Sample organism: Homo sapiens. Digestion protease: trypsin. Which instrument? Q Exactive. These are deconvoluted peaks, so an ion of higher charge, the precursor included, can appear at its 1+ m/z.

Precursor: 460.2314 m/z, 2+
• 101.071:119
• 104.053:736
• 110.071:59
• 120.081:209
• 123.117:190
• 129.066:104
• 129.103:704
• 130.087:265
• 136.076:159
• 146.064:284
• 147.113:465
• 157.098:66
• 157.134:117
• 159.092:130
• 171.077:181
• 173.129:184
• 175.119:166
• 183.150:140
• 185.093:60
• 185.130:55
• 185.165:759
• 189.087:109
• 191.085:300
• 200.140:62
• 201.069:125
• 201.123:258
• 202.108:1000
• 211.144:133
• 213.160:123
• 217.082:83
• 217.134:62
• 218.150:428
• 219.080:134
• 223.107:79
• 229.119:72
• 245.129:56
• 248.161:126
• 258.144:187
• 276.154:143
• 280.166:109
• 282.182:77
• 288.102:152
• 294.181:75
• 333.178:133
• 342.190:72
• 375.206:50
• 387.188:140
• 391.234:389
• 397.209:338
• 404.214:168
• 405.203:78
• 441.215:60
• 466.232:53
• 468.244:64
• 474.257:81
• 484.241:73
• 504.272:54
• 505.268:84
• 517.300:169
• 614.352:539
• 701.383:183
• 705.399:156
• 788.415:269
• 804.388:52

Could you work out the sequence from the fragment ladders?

Precursor (2+) at m/z 460.2314: neutral mass 918.448 Da.

Here is the y series, read from the C-terminus and starting from water plus a proton (19.018):
y1 147.113: +128.095 = K
y2 218.150: +71.037 = A
y3 333.178: +115.028 = D
y4 404.214: +71.036 = A
y5 517.300: +113.086 = L/I
y6 614.352: +97.052 = P
y7 701.383: +87.031 = S
y8 788.415: +87.032 = S
From the last y ion to the whole peptide (MH+): 131.04 = M

Spectrum assigned to MSSPLADAK (calc. 918.448 Da). The masses do not tell L from I, so that choice is not read from the ladders.

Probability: 0.99
Ion assignments: 147.11 y1+; 218.15 y2+; 333.18 y3+; 404.21 y4+; 517.30 y5+; 614.35 y6+; 701.38 y7+; 788.42 y8+; 219.08 b2+; 129.10 y1-H2O+; 130.09 y1-NH3+; 200.14 y2-H2O+; 201.12 y2-NH3+; 387.19 y4-NH3+; 342.19 y7-H2O++; 201.07 b2-H2O+; 288.10 b3-H2O+; 191.09 a2+; 282.18 internal-PLA; 397.21 internal-PLAD; 468.24 internal-PLADA; 104.05 M immonium